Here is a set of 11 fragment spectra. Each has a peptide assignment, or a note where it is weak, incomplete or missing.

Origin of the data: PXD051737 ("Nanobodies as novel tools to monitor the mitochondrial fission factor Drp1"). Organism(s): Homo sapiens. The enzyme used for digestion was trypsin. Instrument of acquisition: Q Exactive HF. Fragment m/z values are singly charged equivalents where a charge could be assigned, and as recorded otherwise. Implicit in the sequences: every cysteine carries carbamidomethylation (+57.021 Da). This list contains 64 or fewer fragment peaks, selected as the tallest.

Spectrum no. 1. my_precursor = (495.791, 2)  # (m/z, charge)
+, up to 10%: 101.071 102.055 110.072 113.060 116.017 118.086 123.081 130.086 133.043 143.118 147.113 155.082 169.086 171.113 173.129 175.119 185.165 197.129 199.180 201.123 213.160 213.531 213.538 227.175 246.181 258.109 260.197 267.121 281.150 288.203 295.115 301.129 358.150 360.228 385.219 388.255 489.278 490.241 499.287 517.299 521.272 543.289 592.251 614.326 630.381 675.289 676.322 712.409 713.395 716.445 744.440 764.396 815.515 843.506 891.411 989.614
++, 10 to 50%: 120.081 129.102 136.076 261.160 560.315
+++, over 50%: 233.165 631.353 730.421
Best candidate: FIVAASNLR (confidence 99%)
Modifications: none; Elemental formula: C45H75N13O12; Cleavages seen: 7 of 8; Cleavage: one end was not made by the enzyme; Residues whose order the peaks leave open: S6-N7
Fragment matches: 120.081 (imm. F); 143.118 (int VA-CO); 171.113 (int VA); 175.119 (y1); 185.165 (int IV-CO); 213.160 (int IV); 233.165 (a2); 261.160 (b2); 288.203 (y2); 360.228 (b3); 385.219 (y3-NH3); 489.278 (y4); 543.289 (y5-NH3); 560.315 (y5); 614.326 (y6-NH3); 631.353 (y6); 712.409 (y7-H2O); 713.395 (y7-NH3); 730.421 (y7); 843.506 (y8)

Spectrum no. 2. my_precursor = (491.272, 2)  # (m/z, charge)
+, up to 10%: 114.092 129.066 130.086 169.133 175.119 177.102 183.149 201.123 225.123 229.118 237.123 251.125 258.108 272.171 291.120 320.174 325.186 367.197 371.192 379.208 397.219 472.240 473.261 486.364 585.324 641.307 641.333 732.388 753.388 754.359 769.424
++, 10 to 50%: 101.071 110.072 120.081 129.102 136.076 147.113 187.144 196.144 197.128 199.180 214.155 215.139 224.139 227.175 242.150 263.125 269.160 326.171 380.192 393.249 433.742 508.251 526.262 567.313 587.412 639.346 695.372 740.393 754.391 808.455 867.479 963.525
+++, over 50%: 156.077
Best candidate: QLTLEQLH (confidence 99%)
Modifications: none; Elemental formula: C43H72N12O14; Cleavages seen: 6 of 7; Cleavage: one end was not made by the enzyme; Residues whose order the peaks leave open: Q1-L2
Fragment matches: 101.071 (a1); 110.072 (imm. H); 156.077 (y1); 187.144 (int LT-CO); 197.128 (int LT-H2O); 214.155 (a2); 215.139 (int LT); 224.139 (b2-H2O); 225.123 (b2-NH3); 242.150 (b2); 258.108 (int EQ); 269.160 (y2); 320.174 (y5++); 325.186 (b3-H2O); 326.171 (b3-NH3); 371.192 (int LEQ); 379.208 (y3-H2O); 380.192 (y3-NH3); 397.219 (y3); 472.240 (int TLEQ); 508.251 (y4-H2O); 526.262 (y4); 567.313 (b5-H2O); 585.324 (b5); 639.346 (y5); 695.372 (b6-H2O); 740.393 (y6); 808.455 (b7-H2O)

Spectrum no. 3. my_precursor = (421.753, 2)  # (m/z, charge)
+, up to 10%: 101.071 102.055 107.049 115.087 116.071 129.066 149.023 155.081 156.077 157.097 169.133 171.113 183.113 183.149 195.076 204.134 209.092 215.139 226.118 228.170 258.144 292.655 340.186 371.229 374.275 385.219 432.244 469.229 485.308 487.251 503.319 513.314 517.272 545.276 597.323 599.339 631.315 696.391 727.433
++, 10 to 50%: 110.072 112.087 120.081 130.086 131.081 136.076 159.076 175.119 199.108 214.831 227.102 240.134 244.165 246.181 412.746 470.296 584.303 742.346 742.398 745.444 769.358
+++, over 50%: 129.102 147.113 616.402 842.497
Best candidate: PELEKVK (confidence 40%); alternatively PEELKVK (confidence 35%)
Fragment matches, taking the likeliest candidate: 102.055 (imm. E); 129.102 (y1-H2O); 130.086 (y1-NH3); 147.113 (y1); 199.108 (a2); 209.092 (b2-H2O); 227.102 (b2); 228.170 (y2-H2O); 246.181 (y2); 340.186 (b3); 371.229 (int LEK); 374.275 (y3); 412.746 (prec-H2O++); 469.229 (b4); 470.296 (int LEKV); 485.308 (y4-H2O); 503.319 (y4); 597.323 (b5); 616.402 (y5); 696.391 (b6); 727.433 (y6-H2O); 745.444 (y6); 842.497 (prec)

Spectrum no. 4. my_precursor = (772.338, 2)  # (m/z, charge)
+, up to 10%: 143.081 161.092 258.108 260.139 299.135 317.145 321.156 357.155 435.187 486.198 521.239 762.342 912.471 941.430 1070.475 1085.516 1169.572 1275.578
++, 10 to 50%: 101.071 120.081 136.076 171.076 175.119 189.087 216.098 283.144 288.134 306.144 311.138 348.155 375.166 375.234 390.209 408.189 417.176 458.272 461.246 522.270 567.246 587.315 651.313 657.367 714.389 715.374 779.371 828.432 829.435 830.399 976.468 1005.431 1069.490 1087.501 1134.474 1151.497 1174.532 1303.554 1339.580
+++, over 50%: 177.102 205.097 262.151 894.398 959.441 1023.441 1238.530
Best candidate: GFTSQEDQEM(+15.99)LSR (confidence 99%)
Modifications: oxidation on M10; Elemental formula: C62H98N18O26S; Cleavages seen: 11 of 12; Cleavage: one end was not made by the enzyme; Residues whose order the peaks leave open: G1-F2
Fragment matches: 101.071 (imm. Q); 120.081 (imm. F); 161.092 (int TS-CO); 171.076 (int TS-H2O); 175.119 (y1); 177.102 (a2); 189.087 (int TS); 205.097 (b2); 216.098 (int SQ); 258.108 (int QE); 262.151 (y2); 288.134 (b3-H2O); 299.135 (int TSQ-H2O); 306.144 (b3); 317.145 (int TSQ); 375.166 (b4-H2O); 375.234 (y3); 458.272 (y4-CH4SO); 521.239 (b5); 522.270 (y4); 567.246 (y9-H2O++); 587.315 (y5-CH4SO); 651.313 (y5); 715.374 (y6-CH4SO); 762.342 (y6-NH3); 779.371 (y6); 830.399 (y7-CH4SO); 894.398 (y7); 959.441 (y8-CH4SO); 1005.431 (y8-H2O); 1023.441 (y8); 1087.501 (y9-CH4SO); 1134.474 (y9-NH3); 1151.497 (y9); 1174.532 (y10-CH4SO); 1238.530 (y10); 1275.578 (y11-CH4SO); 1339.580 (y11)

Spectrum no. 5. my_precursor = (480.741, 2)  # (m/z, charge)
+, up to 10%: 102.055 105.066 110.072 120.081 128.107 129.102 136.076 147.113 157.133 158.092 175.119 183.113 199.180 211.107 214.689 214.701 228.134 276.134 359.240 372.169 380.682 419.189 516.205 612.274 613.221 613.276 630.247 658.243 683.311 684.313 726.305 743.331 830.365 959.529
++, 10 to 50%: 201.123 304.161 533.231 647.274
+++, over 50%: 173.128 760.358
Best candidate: SILNNDER (confidence 99%)
Modifications: none; Elemental formula: C38H65N13O16; Cleavages seen: 6 of 7; Cleavage: one end was not made by the enzyme; Residues whose order the peaks leave open: S1-I2
Fragment matches: 102.055 (imm. E); 158.092 (y1-NH3); 173.128 (a2); 175.119 (y1); 183.113 (b2-H2O); 201.123 (b2); 228.134 (int LN); 304.161 (y2); 372.169 (y6-NH3++); 380.682 (y6++); 419.189 (y3); 516.205 (y4-NH3); 533.231 (y4); 630.247 (y5-NH3); 647.274 (y5); 743.331 (y6-NH3); 760.358 (y6)

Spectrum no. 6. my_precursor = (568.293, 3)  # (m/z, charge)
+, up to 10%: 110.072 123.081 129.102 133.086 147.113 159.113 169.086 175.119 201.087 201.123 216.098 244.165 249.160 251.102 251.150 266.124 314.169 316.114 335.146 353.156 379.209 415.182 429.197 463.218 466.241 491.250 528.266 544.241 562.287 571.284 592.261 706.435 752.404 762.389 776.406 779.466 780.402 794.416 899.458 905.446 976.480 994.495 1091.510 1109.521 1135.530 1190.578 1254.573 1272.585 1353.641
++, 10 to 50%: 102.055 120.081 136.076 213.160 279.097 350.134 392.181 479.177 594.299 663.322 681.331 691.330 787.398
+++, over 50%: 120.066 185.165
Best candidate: VLYDAEISQIHQSVT (confidence 99%)
Modifications: none; Elemental formula: C75H119N19O26; Cleavages seen: 7 of 14; Cleavage: one end was not made by the enzyme; Residues whose order the peaks leave open: V1-L2, Y3-D4, S8-I10, H11-V14
Fragment matches: 102.055 (y1-H2O); 110.072 (imm. H); 120.066 (y1); 136.076 (imm. Y); 185.165 (a2); 201.087 (int AE); 201.123 (y2-H2O); 213.160 (b2); 216.098 (int SQ); 251.102 (int YD-CO); 251.150 (int IH); 266.124 (int HQ); 279.097 (int YD); 314.169 (int AEI); 316.114 (int DAE); 335.146 (int HQS-H2O); 350.134 (int YDA); 353.156 (int HQS); 379.209 (int QIH); 392.181 (int LYD); 429.197 (int DAEI); 463.218 (int LYDA); 466.241 (int SQIH); 479.177 (int YDAE); 491.250 (b4); 562.287 (b5); 571.284 (y5); 691.330 (b6); 794.416 (y7-H2O); 899.458 (y8)

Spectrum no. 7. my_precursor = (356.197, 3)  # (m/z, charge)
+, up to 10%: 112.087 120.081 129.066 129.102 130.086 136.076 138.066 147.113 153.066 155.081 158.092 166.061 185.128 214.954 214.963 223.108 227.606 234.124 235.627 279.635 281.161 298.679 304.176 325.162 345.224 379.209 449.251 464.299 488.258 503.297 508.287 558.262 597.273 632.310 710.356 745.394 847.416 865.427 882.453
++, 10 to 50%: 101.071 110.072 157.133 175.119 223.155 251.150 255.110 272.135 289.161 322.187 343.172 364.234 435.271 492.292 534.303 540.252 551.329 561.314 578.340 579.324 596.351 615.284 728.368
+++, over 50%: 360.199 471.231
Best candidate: ALHLGSQANR (confidence 99%)
Modifications: none; Elemental formula: C44H75N17O14; Cleavages seen: 8 of 9; Cleavage: one end was not made by the enzyme; Residues whose order the peaks leave open: A1-L2
Fragment matches: 101.071 (imm. Q); 110.072 (imm. H); 112.087 (imm. R-NH3); 157.133 (a2); 158.092 (y1-NH3); 175.119 (y1); 185.128 (b2); 223.155 (int LH-CO); 251.150 (int LH); 272.135 (y2-NH3); 279.635 (y5-NH3++); 281.161 (b6-H2O++); 289.161 (y2); 304.176 (b3-H2O); 322.187 (b3); 343.172 (y3-NH3); 360.199 (y3); 364.234 (int LHL); 435.271 (b4); 464.299 (a5); 471.231 (y4-NH3); 488.258 (y4); 492.292 (b5); 551.329 (a6); 558.262 (y5-NH3); 561.314 (b6-H2O); 579.324 (b6); 615.284 (y6-NH3); 632.310 (y6); 728.368 (y7-NH3); 745.394 (y7); 865.427 (y8-NH3); 882.453 (y8)

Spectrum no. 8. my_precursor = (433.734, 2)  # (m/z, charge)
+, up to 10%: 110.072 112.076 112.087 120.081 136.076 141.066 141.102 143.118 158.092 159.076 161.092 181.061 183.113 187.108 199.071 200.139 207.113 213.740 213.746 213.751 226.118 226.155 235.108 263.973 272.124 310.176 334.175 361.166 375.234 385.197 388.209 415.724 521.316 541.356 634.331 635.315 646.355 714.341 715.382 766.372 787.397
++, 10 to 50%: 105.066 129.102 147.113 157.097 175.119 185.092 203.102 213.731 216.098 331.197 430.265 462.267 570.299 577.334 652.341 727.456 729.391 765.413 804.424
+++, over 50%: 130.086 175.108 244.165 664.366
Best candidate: TTSFVSPK (confidence 99%)
Modifications: none; Elemental formula: C39H63N9O13; Cleavages seen: 7 of 7; Cleavage: one end was not made by the enzyme; Residues whose order the peaks leave open: none
Fragment matches: 120.081 (imm. F); 129.102 (y1-H2O); 130.086 (y1-NH3); 147.113 (y1); 175.108 (a2); 185.092 (b2-H2O); 187.108 (int VS); 203.102 (b2); 207.113 (int SF-CO); 226.155 (y2-H2O); 235.108 (int SF); 244.165 (y2); 272.124 (b3-H2O); 331.197 (y3); 334.175 (int SFV); 430.265 (y4); 577.334 (y5); 646.355 (y6-H2O); 664.366 (y6); 765.413 (y7)

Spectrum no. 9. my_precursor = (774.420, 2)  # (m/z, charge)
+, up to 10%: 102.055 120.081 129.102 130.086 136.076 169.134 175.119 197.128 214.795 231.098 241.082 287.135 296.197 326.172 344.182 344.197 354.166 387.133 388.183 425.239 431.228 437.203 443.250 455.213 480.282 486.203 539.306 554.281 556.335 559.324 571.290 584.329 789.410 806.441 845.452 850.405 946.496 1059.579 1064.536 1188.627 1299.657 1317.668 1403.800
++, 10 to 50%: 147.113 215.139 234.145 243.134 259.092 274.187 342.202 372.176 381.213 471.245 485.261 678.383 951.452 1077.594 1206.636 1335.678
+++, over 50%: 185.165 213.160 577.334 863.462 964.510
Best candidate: VLEQ(+0.98)LTGQTPVFSK (confidence 99%)
Modifications: deamidation on Q4; Elemental formula: C70H114N16O23; Cleavages seen: 12 of 13; Residues whose order the peaks leave open: V1-L2
Fragment matches: 102.055 (imm. E); 120.081 (imm. F); 129.102 (y1-H2O); 130.086 (y1-NH3); 147.113 (y1); 169.134 (int PV-CO); 185.165 (a2); 197.128 (int PV); 213.160 (b2); 215.139 (int LT); 231.098 (int EQ(+0.98)-CO); 234.145 (y2); 241.082 (int EQ(+0.98)-H2O); 243.134 (int LE); 259.092 (int EQ(+0.98)); 287.135 (int TGQ); 326.172 (int Q(+0.98)LT-H2O); 342.202 (b3); 344.182 (int Q(+0.98)LT); 344.197 (int PVF); 354.166 (int LEQ(+0.98)-H2O); 372.176 (int LEQ(+0.98)); 381.213 (y3); 388.183 (int TGQT); 431.228 (int PVFS); 443.250 (a4); 471.245 (b4); 480.282 (y4); 485.261 (int LEQ(+0.98)L); 539.306 (y10++); 556.335 (a5); 559.324 (y5-H2O); 577.334 (y5); 584.329 (b5); 678.383 (y6); 789.410 (y7-NH3); 806.441 (y7); 845.452 (y8-H2O); 863.462 (y8); 946.496 (y9-H2O); 964.510 (y9); 1059.579 (y10-H2O); 1077.594 (y10); 1188.627 (y11-H2O); 1206.636 (y11); 1317.668 (y12-H2O); 1335.678 (y12)

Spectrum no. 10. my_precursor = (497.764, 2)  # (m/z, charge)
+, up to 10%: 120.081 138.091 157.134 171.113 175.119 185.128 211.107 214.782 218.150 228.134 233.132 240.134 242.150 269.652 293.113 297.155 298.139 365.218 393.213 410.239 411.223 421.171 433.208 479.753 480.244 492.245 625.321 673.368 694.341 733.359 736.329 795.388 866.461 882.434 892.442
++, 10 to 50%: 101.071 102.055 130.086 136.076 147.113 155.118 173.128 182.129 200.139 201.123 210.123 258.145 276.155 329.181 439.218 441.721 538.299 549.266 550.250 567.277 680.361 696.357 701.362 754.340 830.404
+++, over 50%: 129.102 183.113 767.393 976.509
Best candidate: QVSLQYEK (confidence 99%)
Modifications: none; Elemental formula: C44H71N11O15; Cleavages seen: 7 of 7; Cleavage: one end was not made by the enzyme; Residues whose order the peaks leave open: none
Fragment matches: 101.071 (a1); 102.055 (imm. E); 129.102 (y1-H2O); 130.086 (y1-NH3); 136.076 (imm. Y); 147.113 (y1); 173.128 (int SL-CO); 183.113 (int SL-H2O); 200.139 (a2); 201.123 (int SL); 210.123 (b2-H2O); 211.107 (b2-NH3); 228.134 (b2); 242.150 (int LQ); 258.145 (y2-H2O); 276.155 (y2); 293.113 (int YE); 297.155 (b3-H2O); 298.139 (b3-NH3); 329.181 (int SLQ); 410.239 (b4-H2O); 411.223 (b4-NH3); 421.171 (int QYE); 439.218 (y3); 492.245 (int SLQY); 538.299 (b5-H2O); 549.266 (y4-H2O); 550.250 (y4-NH3); 567.277 (y4); 680.361 (y5); 701.362 (b6-H2O); 767.393 (y6); 830.404 (b7-H2O); 866.461 (y7)

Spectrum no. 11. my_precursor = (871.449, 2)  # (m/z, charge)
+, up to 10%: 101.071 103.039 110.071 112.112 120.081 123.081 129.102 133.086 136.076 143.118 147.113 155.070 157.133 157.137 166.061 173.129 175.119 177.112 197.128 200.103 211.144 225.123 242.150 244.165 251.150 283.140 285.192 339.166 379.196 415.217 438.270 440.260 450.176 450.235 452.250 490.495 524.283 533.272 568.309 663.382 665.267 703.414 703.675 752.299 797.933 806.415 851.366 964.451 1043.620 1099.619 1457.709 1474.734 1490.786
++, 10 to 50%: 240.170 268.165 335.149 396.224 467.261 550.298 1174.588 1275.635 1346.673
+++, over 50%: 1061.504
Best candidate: (+26.02)-LQQATLPIVSNTDCR (confidence 85%)
Modifications: an acetaldehyde adduct on the N-terminus; Cleavages seen: 12 of 14; Residues whose order the peaks leave open: L1-Q2, N11-T12
Fragment matches: 101.071 (imm. Q); 112.112 (a1); 175.119 (y1); 200.103 (int QA); 211.144 (int LP); 240.170 (a2); 268.165 (b2); 335.149 (y2); 379.196 (b3-NH3); 396.224 (b3); 450.176 (y3); 450.235 (b4-NH3); 467.261 (b4); 550.298 (b5-H2O); 568.309 (b5); 663.382 (b6-H2O); 665.267 (y5); 752.299 (y6); 851.366 (y7); 964.451 (y8); 1061.504 (y9); 1174.588 (y10); 1275.635 (y11); 1346.673 (y12); 1457.709 (y13-NH3); 1474.734 (y13)